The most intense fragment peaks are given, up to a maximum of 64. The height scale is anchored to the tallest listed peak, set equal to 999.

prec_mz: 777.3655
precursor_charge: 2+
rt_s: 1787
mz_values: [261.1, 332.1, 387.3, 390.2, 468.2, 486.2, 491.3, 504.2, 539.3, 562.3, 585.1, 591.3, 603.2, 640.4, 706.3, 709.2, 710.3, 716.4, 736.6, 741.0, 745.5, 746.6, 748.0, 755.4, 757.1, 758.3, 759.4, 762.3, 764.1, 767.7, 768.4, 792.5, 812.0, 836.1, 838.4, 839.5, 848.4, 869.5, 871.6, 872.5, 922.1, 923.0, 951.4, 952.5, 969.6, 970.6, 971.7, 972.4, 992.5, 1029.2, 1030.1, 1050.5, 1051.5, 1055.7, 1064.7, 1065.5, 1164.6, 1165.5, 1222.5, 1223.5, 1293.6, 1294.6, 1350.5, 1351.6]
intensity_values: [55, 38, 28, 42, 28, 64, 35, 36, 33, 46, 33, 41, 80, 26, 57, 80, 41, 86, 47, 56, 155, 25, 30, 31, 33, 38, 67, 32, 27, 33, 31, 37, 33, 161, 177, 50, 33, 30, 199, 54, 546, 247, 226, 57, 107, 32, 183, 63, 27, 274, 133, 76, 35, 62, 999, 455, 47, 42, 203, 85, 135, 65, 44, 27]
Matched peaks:
| m/z | ion |
|---|---|
| 261.1 | b2 |
| 332.1 | b3 |
| 390.2 | y4 |
| 486.2 | b5-H2O |
| 491.3 | y5 |
| 504.2 | b5 |
| 562.3 | y6 |
| 603.2 | b6 |
| 716.4 | b7 |
| 768.4 | p-H2O++ |
| 838.4 | y8 |
| 839.5 | y8 isotope |
| 951.4 | y9 |
| 952.5 | y9 isotope |
| 992.5 | b9 |
| 1050.5 | y10 |
| 1051.5 | y10 isotope |
| 1164.6 | b11 |
| 1222.5 | y12 |
| 1223.5 | y12 isotope |
| 1293.6 | y13 |
| 1294.6 | y13 isotope |
| 1350.5 | b13 |
| 1351.6 | b13 isotope |
Sequences that fit:
- M(+15.99)LAGDVIEM(+15.99)ATGEGK (0.99)
Precursor error: +3.3 ppm
Share of listed intensity explained: 28%
Bond coverage: 9 of 14
Protein match: Protein translocase subunit SecA 2 (secA2, P9WGP3)
Location: 131-145
Taxon: Mycobacterium tuberculosis
Order not shown by the fragments: M1-L2, G4-D5, E8-M9, G12-E13, G14-K15

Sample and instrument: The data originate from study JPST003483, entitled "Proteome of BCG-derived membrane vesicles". Taxon: Mycobacterium tuberculosis variant bovis BCG. Sample details: strain: BCG; material: membrane vesicles; extract: SDS-PAGE in-gel tryptic digest. Digestion of the proteins employed trypsin. Note that the instrument was LTQ Orbitrap Velos Pro. Fragments were measured at unit resolution, so match them within 0.5 m/z.